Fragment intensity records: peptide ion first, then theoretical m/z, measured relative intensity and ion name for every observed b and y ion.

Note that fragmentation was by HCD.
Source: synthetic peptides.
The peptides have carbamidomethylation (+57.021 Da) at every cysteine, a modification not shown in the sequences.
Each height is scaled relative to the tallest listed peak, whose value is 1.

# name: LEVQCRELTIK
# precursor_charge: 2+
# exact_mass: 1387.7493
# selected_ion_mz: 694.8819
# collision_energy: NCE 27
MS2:
147.113|0.75 <y(1)>
243.134|0.59 <b(2)>
260.197|0.43 <y(2)>
342.202|0.06 <b(3)>
361.245|0.30 <y(3)>
458.221|0.05 <b(7)++>
470.261|0.07 <b(4)>
474.329|0.20 <y(4)>
514.763|0.09 <b(8)++>
524.284|0.16 <y(8)++>
565.287|0.35 <b(9)++>
573.819|1.00 <y(9)++>
621.829|0.04 <b(10)++>
638.340|0.26 <y(10)++>
759.472|0.03 <y(6)>
786.393|0.06 <b(6)>
915.435|0.18 <b(7)>
919.503|0.17 <y(7)>
1028.519|0.29 <b(8)>
1047.562|0.28 <y(8)>
1129.567|0.79 <b(9)>
1146.630|0.16 <y(9)>
1242.651|0.76 <b(10)>
1275.673|0.04 <y(10)>
END

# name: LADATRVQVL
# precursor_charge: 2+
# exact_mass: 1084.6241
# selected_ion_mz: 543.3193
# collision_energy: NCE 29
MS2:
132.102|0.14 <y(1)>
185.128|0.67 <b(2)>
231.170|0.24 <y(2)>
300.155|0.26 <b(3)>
359.229|0.02 <y(3)>
364.208|0.01 <b(7)++>
371.193|0.04 <b(4)>
428.238|0.28 <b(8)++>
477.772|0.06 <b(9)++>
614.398|0.08 <y(5)>
628.341|0.08 <b(6)>
715.446|0.21 <y(6)>
727.410|0.11 <b(7)>
786.483|0.24 <y(7)>
855.468|0.42 <b(8)>
901.510|1.00 <y(8)>
954.537|0.12 <b(9)>
972.547|0.34 <y(9)>
END

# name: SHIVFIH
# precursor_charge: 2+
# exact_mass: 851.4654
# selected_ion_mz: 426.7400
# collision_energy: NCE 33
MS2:
156.077|0.98 <y(1)>
225.098|1.00 <b(2)>
269.161|0.20 <y(2)>
338.182|0.30 <b(3)>
383.224|0.23 <y(6)++>
416.229|0.15 <y(3)>
437.251|0.16 <b(4)>
515.298|0.21 <y(4)>
584.319|0.17 <b(5)>
628.382|0.24 <y(5)>
697.403|0.04 <b(6)>
END

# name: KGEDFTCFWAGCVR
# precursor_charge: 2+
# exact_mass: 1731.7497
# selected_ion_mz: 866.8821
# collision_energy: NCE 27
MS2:
175.119|0.26 <y(1)>
315.166|0.17 <b(3)>
430.193|0.80 <b(4)>
491.239|0.67 <y(4)>
562.277|0.66 <y(5)>
577.262|0.29 <b(5)>
678.309|0.31 <b(6)>
748.356|0.68 <y(6)>
838.340|0.34 <b(7)>
895.424|0.57 <y(7)>
985.408|0.16 <b(8)>
1055.455|0.86 <y(8)>
1156.503|0.81 <y(9)>
1171.488|0.30 <b(9)>
1303.571|1.00 <y(10)>
1418.598|0.41 <y(11)>
1547.641|0.20 <y(12)>
1558.645|0.15 <b(13)>
1604.662|0.70 <y(13)>
END

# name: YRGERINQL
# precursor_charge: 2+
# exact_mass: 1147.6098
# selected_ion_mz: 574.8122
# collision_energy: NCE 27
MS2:
132.102|0.09 <y(1)>
260.160|0.18 <y(2)>
320.172|0.42 <b(2)>
331.672|0.27 <b(5)++>
374.203|0.11 <y(3)>
377.193|0.03 <b(3)>
388.214|0.09 <b(6)++>
445.236|0.57 <b(7)++>
493.281|0.10 <y(8)++>
506.236|0.38 <b(4)>
509.265|0.66 <b(8)++>
643.389|0.43 <y(5)>
662.337|0.06 <b(5)>
772.431|0.06 <y(6)>
775.421|0.03 <b(6)>
829.453|1.00 <y(7)>
END

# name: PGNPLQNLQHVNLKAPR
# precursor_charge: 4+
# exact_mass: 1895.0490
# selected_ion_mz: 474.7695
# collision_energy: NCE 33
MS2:
155.081|0.34 <b(2)>
175.119|0.21 <y(1)>
269.124|0.97 <b(3)>
272.172|0.34 <y(2)>
292.698|0.02 <y(5)++>
312.191|0.02 <y(8)+++>
343.209|0.57 <y(3)>
349.719|0.02 <y(6)++>
366.177|1.00 <b(4)>
392.572|0.03 <y(10)+++>
399.253|0.12 <y(7)++>
467.783|0.74 <y(8)++>
471.304|0.35 <y(4)>
479.261|0.32 <b(5)>
531.812|0.16 <y(9)++>
543.318|0.22 <y(14)+++>
584.388|0.18 <y(5)>
588.354|0.27 <y(10)++>
607.320|0.19 <b(6)>
645.375|0.55 <y(11)++>
656.841|0.03 <b(12)++>
698.431|0.78 <y(6)>
709.405|0.30 <y(12)++>
721.363|0.14 <b(7)>
765.947|0.18 <y(13)++>
797.499|0.52 <y(7)>
814.473|0.12 <y(14)++>
834.447|0.02 <b(8)>
934.558|0.44 <y(8)>
1062.617|0.12 <y(9)>
END

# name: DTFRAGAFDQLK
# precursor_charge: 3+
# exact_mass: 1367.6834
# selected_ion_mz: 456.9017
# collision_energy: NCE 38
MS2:
147.113|0.81 <y(1)>
217.082|0.20 <b(2)>
260.197|0.60 <y(2)>
260.629|0.02 <b(4)++>
324.659|0.02 <b(6)++>
325.679|0.04 <y(5)++>
388.255|0.18 <y(3)>
433.711|0.03 <b(8)++>
503.282|1.00 <y(4)>
520.251|0.17 <b(4)>
576.812|0.29 <y(10)++>
591.289|0.03 <b(5)>
627.336|0.02 <y(11)++>
648.310|0.25 <b(6)>
650.351|0.50 <y(5)>
719.347|0.17 <b(7)>
721.388|0.06 <y(6)>
778.409|0.06 <y(7)>
849.446|0.08 <y(8)>
866.416|0.24 <b(8)>
981.442|0.02 <b(9)>
END

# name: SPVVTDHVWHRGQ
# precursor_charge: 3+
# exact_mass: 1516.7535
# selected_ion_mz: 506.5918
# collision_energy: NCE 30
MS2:
147.076|0.08 <y(1)>
185.092|0.26 <b(2)>
284.160|0.16 <b(3)>
342.172|0.04 <y(5)++>
360.199|0.06 <y(3)>
368.685|0.07 <b(7)++>
383.229|0.03 <b(4)>
391.706|0.07 <y(6)++>
460.236|0.27 <y(7)++>
484.277|0.01 <b(5)>
497.258|0.18 <y(4)>
517.749|0.10 <y(8)++>
568.273|0.48 <y(9)++>
599.304|0.01 <b(6)>
617.807|1.00 <y(10)++>
667.342|0.92 <y(11)++>
683.337|0.44 <y(5)>
715.868|0.09 <y(12)++>
736.362|0.04 <b(7)>
782.406|0.12 <y(6)>
919.465|0.03 <y(7)>
1034.491|0.02 <y(8)>
1135.539|0.02 <y(9)>
END

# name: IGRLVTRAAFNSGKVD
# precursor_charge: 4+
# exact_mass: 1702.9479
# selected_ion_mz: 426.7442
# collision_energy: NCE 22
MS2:
134.045|0.21 <y(1)>
233.113|0.05 <y(2)>
253.134|0.11 <y(5)++>
270.187|0.02 <b(5)++>
310.156|0.03 <y(6)++>
313.535|0.06 <b(9)+++>
361.208|0.05 <y(3)>
362.557|0.03 <b(10)+++>
398.761|0.01 <b(7)++>
400.572|0.14 <b(11)+++>
418.230|0.65 <y(4)>
429.582|0.02 <b(12)+++>
469.798|0.60 <b(9)++>
491.288|0.01 <b(14)+++>
505.262|0.34 <y(5)>
511.955|0.02 <y(14)+++>
530.962|0.84 <y(15)+++>
543.333|1.00 <b(10)++>
583.302|0.10 <y(11)++>
600.354|0.58 <b(11)++>
619.305|0.06 <y(6)>
672.381|0.05 <b(13)++>
736.428|0.01 <b(14)++>
END

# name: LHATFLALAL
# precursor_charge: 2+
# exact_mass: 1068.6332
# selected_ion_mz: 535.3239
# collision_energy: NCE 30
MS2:
132.102|0.22 <y(1)>
203.139|0.38 <y(2)>
251.150|0.06 <b(2)>
316.223|0.04 <y(3)>
322.187|0.04 <b(3)>
342.197|0.03 <b(6)++>
377.716|0.15 <b(7)++>
434.258|0.07 <b(8)++>
570.303|0.05 <b(5)>
683.388|0.15 <b(6)>
754.425|1.00 <b(7)>
867.509|0.35 <b(8)>
938.546|0.08 <b(9)>
END

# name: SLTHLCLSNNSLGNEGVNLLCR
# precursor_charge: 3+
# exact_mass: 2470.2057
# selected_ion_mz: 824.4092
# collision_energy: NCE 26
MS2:
175.119|0.15 <y(1)>
201.123|0.08 <b(2)>
335.150|0.31 <y(2)>
448.234|0.23 <y(3)>
570.777|0.15 <b(10)++>
614.293|0.62 <b(11)++>
675.361|0.69 <y(5)>
712.345|0.15 <b(6)>
774.429|0.15 <y(6)>
820.888|0.31 <b(15)++>
825.429|0.31 <b(7)>
831.451|0.85 <y(7)>
849.399|0.15 <b(16)++>
960.493|0.31 <y(8)>
1012.497|0.15 <b(19)++>
1026.504|0.15 <b(9)>
1074.536|0.31 <y(9)>
1131.557|1.00 <y(10)>
1140.547|0.31 <b(10)>
1227.579|0.23 <b(11)>
1244.642|0.15 <y(11)>
1340.663|0.15 <b(12)>
END